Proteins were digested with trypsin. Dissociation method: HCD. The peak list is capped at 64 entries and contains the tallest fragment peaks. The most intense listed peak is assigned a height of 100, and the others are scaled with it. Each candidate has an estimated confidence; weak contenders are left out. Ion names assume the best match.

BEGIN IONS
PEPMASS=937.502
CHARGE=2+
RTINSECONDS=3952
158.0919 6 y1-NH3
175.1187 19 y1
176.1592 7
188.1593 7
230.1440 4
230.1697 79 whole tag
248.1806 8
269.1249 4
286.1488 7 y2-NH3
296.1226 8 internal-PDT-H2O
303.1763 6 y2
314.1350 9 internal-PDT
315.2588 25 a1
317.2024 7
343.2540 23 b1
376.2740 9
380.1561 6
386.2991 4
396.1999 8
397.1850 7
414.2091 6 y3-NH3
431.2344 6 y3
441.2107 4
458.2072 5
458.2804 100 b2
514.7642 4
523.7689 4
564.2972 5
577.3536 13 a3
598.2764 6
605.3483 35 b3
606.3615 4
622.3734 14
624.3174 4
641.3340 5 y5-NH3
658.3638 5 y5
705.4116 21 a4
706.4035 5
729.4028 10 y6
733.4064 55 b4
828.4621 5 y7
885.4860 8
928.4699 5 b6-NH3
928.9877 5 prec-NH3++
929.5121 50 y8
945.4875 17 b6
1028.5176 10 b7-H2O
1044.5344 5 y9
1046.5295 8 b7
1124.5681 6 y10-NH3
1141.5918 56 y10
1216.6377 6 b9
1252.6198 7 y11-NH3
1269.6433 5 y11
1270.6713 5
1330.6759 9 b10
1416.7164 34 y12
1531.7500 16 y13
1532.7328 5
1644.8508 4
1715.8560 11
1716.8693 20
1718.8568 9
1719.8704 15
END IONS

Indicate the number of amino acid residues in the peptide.
Its length is 14 residues.

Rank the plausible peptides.
[TMT6plex]-LDFQPDTVANIQQR, 99%

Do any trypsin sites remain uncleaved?
Zero missed sites.

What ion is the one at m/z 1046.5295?
The peak at m/z 1046.5295 is the ion b7, which here means the first 7 residues (LDFQPDT), charge 1+.

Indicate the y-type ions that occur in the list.
y1, y2, y3, y5, y6, y7, y8, y9, y10, y11, y12 and y13.

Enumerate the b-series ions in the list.
b1, b2, b3, b4, b6, b7, b9 and b10.